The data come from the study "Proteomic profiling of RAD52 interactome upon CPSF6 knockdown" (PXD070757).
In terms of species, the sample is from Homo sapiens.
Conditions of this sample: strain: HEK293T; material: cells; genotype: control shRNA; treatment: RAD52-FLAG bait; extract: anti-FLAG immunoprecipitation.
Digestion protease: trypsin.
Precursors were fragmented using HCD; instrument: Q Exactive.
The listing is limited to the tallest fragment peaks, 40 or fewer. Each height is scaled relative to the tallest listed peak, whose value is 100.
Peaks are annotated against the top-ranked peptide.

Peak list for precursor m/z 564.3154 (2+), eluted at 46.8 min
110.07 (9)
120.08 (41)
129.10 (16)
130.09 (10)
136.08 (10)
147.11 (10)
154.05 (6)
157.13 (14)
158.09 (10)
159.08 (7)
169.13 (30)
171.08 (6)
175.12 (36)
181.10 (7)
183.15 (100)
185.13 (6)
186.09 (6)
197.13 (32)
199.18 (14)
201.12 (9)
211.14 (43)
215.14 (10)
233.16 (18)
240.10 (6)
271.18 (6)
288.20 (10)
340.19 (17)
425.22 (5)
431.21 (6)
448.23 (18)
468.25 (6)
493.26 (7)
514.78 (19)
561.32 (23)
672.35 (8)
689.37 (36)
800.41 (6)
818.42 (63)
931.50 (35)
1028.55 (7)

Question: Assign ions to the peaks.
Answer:
mz,ion
175.12,y1 +R
288.20,y2 +L
448.23,y3 +C[+57.0215]
561.32,y4 +L
689.37,y5 +Q
818.42,y6 +E
931.50,y7 +L
1028.55,y8 +P
514.78,y8++
197.13,b2 +VP
158.09,y1-NH3
271.18,y2-NH3
431.21,y3-NH3
672.35,y5-NH3
800.41,y6-H2O
169.13,a2
183.15,int. PL-CO
211.14,int. PL
340.19,int. PLE
468.25,int. PLEQ

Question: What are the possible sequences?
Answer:
#1 VPLEQLC[+57.0215]LR | 99%

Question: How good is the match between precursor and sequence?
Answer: Theory gives m/z 564.3157; the error is then -0.5 ppm.

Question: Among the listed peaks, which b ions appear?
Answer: b2.

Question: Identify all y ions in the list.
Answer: y1, y2, y3, y4, y5, y6, y7 and y8.

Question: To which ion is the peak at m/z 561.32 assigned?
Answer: You are looking at y4 at m/z 561.32, which corresponds to the last 4 residues (LCLR), charge 1+.